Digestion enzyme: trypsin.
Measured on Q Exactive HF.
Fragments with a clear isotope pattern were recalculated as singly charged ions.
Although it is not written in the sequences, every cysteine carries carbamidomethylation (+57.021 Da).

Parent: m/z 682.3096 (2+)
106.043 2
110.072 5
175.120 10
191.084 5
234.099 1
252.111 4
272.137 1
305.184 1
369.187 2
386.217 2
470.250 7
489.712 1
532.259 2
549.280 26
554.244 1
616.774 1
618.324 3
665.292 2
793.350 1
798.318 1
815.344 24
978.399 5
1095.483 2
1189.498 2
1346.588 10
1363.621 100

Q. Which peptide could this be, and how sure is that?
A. GGHYREDYPNR
Match probability: 0.99

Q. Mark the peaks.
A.
y1	175.120
y3	386.217
y4	549.280
y6	793.350
b3	252.111
b7	815.344
b8	978.399
b8(2+)	489.712
b10	1189.498
y2-NH3	272.137
y3-NH3	369.187
y4-NH3	532.259
y8-NH3	1095.483
y9-NH3(2+)	616.774
b3-H2O	234.099
b5-NH3	554.244
b7-NH3	798.318
parent	1363.621
imm H	110.072